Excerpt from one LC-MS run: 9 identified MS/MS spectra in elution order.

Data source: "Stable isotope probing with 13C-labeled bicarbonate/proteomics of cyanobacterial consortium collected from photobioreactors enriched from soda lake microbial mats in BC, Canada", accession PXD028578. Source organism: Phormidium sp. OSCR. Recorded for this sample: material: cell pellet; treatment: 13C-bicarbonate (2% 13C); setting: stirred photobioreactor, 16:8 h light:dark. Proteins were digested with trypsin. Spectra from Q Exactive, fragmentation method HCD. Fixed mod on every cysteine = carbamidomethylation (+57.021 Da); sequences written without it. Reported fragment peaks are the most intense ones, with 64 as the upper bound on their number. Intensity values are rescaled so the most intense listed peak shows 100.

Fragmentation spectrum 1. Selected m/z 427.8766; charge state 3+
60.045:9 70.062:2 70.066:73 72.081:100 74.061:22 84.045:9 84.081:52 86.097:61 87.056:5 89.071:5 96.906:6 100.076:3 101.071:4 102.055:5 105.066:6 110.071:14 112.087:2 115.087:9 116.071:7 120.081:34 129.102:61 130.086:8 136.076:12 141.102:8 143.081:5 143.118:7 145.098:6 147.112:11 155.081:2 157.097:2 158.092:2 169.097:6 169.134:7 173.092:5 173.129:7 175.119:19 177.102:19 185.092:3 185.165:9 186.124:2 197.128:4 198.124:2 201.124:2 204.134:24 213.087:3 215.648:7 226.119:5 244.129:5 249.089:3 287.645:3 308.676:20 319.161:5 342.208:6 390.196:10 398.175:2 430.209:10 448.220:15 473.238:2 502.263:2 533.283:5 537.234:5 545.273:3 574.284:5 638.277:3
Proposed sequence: GFKDPVTM(ox)ADGK (0.99)
Order taken from the database: G1-D4
Ion assignments: y1 (147.112), y1++ (74.061), y2 (204.134), y3 (319.161), y4 (390.196), y5 (537.234), y6 (638.277), b4 (448.220), b5 (545.273), y1-H2O (129.102), y1-NH3 (130.086), y2-H2O (186.124), y5-CH4SO (473.238), y6-CH4SO (574.284), b3-H2O++ (158.092), b4-H2O (430.209), a2 (177.102), internal-PV-CO (169.134), internal-VT-CO (173.129), internal-DP-CO (185.092), internal-PV (197.128), internal-VT (201.124), internal-DP (213.087), internal-KD (244.129), internal-TM(ox) (249.089), immonium P (70.066), immonium V (72.081), immonium K-NH3 (84.081), immonium F (120.081)

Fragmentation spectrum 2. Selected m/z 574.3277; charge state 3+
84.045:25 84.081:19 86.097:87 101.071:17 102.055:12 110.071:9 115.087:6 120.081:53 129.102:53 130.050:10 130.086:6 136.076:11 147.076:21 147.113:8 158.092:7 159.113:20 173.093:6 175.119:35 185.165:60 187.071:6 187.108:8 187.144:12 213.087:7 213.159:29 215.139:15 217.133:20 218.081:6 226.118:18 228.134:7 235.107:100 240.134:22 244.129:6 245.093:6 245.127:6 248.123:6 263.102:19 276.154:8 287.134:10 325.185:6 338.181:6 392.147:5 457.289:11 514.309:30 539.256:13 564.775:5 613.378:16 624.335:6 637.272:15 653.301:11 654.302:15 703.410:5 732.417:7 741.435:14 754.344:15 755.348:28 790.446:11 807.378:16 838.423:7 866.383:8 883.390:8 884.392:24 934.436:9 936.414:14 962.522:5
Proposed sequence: EKPQVGEIVQVGPGKR (0.90)
Order taken from the database: E1-K2, P3-V9, P13-K15
Ion assignments: y1 (175.119), y4 (457.289), y5 (514.309), y6 (613.378), y7 (741.435), y14++ (732.417), y1-NH3 (158.092), b2-H2O (240.134), b9-H2O (962.522), b12-NH3++ (624.335), a1 (102.055), internal-PQV (325.185), immonium E-H2O (84.045), immonium K-NH3 (84.081), immonium L/I (86.097), immonium Q (101.071)

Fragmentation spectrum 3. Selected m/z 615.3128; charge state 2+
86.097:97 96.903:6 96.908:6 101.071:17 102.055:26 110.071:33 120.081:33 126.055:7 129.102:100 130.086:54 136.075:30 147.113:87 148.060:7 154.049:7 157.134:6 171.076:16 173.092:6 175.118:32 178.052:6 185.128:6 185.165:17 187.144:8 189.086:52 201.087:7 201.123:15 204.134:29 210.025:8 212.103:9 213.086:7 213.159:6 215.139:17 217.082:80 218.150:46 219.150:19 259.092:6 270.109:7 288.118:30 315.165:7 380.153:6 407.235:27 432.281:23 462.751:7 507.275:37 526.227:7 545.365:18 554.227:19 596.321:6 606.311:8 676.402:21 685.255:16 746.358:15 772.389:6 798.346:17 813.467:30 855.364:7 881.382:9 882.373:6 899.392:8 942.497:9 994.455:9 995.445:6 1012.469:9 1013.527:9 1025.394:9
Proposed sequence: SEAEHMITLAK (0.99)
Order taken from the database: S1-E2
Ion assignments: y1 (147.113), y2 (218.150), y4 (432.281), y5 (545.365), y6 (676.402), y7 (813.467), y7++ (407.235), y8 (942.497), y9 (1013.527), y9++ (507.275), b2 (217.082), b3 (288.118), b5 (554.227), b6 (685.255), b7 (798.346), b8 (899.392), b9 (1012.469), y1-H2O (129.102), y1-NH3 (130.086), y2-NH3 (201.123), y8-H2O++ (462.751), b3-H2O (270.109), b8-H2O (881.382), b9-H2O (994.455), a2 (189.086), a5 (526.227), p-H2O++ (606.311), internal-LA-CO (157.134), internal-EA-CO (173.092), internal-LA (185.128), internal-IT-CO (187.144), internal-EA (201.087), internal-IT (215.139), immonium L/I (86.097), immonium E (102.055), immonium H (110.071)

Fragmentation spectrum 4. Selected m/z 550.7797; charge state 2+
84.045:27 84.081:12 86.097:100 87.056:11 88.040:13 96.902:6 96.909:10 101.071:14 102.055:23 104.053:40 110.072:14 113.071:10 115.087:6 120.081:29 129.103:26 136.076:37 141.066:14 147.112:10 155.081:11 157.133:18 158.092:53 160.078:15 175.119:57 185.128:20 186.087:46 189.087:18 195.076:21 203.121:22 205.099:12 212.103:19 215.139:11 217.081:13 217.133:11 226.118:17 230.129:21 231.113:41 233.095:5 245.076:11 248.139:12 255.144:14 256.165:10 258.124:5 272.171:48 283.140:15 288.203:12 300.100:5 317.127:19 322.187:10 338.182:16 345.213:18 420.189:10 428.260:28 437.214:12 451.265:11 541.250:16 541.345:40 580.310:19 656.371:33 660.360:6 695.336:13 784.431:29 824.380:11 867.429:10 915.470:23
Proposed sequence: NAMQDLGVPR (0.99)
Order taken from the database: N1-A2, G7-V8
Ion assignments: y1 (175.119), y2 (272.171), y4 (428.260), y5 (541.345), y6 (656.371), y7 (784.431), y8 (915.470), b2 (186.087), b3 (317.127), y2-NH3 (255.144), b3-NH3 (300.100), a1 (87.056), a2 (158.092), immonium Q-NH3 (84.045), immonium L/I (86.097), immonium D (88.040), immonium Q (101.071), immonium M (104.053)

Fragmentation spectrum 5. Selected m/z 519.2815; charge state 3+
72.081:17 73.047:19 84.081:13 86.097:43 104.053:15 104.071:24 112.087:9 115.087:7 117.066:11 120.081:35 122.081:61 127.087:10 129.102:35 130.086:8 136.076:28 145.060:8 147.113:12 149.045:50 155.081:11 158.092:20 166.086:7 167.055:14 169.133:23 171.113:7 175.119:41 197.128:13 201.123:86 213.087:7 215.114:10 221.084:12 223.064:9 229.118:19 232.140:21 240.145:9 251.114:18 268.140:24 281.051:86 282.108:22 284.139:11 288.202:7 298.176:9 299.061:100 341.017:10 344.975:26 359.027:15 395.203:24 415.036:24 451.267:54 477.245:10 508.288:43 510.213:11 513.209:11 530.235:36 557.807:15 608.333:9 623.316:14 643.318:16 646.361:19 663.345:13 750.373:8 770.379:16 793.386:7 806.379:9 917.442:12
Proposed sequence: SGPVTPWGKPTLGMK (0.90)
Order taken from the database: S1-G2, P3-V4, P6-K9, P10-M14
Ion assignments: y1 (147.113), y6 (646.361), y10++ (557.807), y11++ (608.333), b2 (145.060), y1-H2O (129.102), y1-NH3 (130.086), a2 (117.066), immonium V (72.081), immonium K-NH3 (84.081), immonium L/I (86.097), immonium M (104.053)

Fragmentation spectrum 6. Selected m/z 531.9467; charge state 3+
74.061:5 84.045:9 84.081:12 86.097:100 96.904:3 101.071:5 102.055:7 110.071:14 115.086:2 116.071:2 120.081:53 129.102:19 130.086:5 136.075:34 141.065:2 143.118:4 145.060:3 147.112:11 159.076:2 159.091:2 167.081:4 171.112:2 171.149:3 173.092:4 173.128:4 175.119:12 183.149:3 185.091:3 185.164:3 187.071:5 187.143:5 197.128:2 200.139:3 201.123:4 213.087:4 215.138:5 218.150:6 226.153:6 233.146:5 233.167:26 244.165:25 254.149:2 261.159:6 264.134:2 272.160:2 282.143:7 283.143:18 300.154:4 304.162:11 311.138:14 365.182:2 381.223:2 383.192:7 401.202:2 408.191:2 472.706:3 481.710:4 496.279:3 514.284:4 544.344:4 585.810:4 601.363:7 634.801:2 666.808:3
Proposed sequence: YFIPPSSGGSGGGIVAK (0.90)
Order taken from the database: Y1-F2, P4-S10, G13-V15
Ion assignments: y1 (147.112), y1++ (74.061), y2 (218.150), y5++ (244.165), y6 (544.344), y7 (601.363), y14++ (585.810), b2 (311.138), y1-H2O (129.102), y1-NH3 (130.086), y2-H2O (200.139), y2-NH3 (201.123), a2 (283.143), internal-GI-CO (143.118), internal-SG (145.060), internal-PS-H2O (167.081), internal-GI (171.112), internal-PS (185.091), internal-FI (261.159), internal-PPS-H2O (264.134), internal-PPS (282.143), immonium K-NH3 (84.081), immonium L/I (86.097), immonium F (120.081), immonium Y (136.075)

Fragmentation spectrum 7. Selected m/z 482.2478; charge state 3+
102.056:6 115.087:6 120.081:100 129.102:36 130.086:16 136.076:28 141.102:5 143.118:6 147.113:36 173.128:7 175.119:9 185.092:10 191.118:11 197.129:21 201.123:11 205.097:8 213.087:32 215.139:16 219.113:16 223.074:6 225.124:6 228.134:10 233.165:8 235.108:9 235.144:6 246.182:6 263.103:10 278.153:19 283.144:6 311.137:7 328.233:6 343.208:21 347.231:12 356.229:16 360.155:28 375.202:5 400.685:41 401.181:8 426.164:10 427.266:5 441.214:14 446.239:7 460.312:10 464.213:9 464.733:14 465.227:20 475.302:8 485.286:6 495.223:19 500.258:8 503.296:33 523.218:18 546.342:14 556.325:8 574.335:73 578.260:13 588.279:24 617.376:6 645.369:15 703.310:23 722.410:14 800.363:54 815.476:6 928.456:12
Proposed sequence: GGLFAAPDFYMKK (0.90)
Order taken from the database: G1-L3, P7-K12
Ion assignments: y1 (147.113), y7 (928.456), y7++ (464.733), b3 (228.134), b4 (375.202), b5 (446.239), y1-H2O (129.102), y1-NH3 (130.086), internal-PDF (360.155), internal-DFY (426.164), internal-PDFY (523.218), immonium F (120.081), immonium Y (136.076)

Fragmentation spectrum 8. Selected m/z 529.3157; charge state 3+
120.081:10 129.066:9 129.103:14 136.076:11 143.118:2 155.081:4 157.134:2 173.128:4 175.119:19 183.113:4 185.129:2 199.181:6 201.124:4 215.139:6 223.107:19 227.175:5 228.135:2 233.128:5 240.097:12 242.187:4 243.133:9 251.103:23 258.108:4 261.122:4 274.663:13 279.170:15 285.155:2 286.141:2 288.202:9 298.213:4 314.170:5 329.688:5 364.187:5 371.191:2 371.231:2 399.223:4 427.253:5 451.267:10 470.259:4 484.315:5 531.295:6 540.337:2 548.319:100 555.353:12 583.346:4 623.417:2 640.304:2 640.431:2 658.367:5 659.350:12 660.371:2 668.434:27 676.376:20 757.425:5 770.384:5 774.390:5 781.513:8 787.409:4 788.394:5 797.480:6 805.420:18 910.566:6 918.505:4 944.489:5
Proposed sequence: LKELALLEQPYIR (0.99)
Order taken from the database: L1-K2
Ion assignments: y1 (175.119), y2 (288.202), y3 (451.267), y4 (548.319), y4++ (274.663), y5 (676.376), y6 (805.420), y7 (918.505), b2 (242.187), b3 (371.231), b4 (484.315), b5 (555.353), b6 (668.434), b7 (781.513), b8 (910.566), y4-NH3 (531.295), y5-NH3 (659.350), y6-H2O (787.409), y6-NH3 (788.394), internal-LA-CO (157.134), internal-LA (185.129), internal-LL-CO (199.181), internal-EL-CO (215.139), internal-LL (227.175), internal-PY-CO (233.128), internal-EQ-H2O (240.097), internal-EL (243.133), internal-EQ (258.108), internal-PY (261.122), internal-LAL (298.213), internal-ELA (314.170), internal-LEQ (371.191), internal-ELAL (427.253), immonium Y (136.076)

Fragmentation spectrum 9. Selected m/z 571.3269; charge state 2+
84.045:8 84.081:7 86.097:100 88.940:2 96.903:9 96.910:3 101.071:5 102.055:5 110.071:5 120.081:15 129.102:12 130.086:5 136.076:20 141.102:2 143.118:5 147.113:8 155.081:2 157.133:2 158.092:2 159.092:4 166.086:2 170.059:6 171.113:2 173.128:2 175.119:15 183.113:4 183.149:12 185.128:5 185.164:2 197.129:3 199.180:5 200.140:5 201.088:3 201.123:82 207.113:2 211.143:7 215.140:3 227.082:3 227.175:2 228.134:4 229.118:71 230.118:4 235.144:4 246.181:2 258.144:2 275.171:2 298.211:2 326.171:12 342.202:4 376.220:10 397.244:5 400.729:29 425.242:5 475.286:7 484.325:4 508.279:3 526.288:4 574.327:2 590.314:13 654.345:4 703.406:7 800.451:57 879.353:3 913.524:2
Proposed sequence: DLLPLDVTQK (0.99)
Order taken from the database: D1-L2, P4-L5
Ion assignments: y1 (147.113), y2 (275.171), y3 (376.220), y4 (475.286), y5 (590.314), y7 (800.451), y7++ (400.729), b2 (229.118), b3 (342.202), y1-H2O (129.102), y1-NH3 (130.086), y2-NH3 (258.144), a2 (201.123), internal-LP-CO (183.149), internal-LL-CO (199.180), internal-LP (211.143), internal-LL (227.175), internal-PLD (326.171), internal-PLDV (425.242), internal-PLDVT (526.288), internal-PLDVTQ (654.345), immonium Q-NH3 (84.045), immonium K-NH3 (84.081), immonium L/I (86.097), immonium Q (101.071)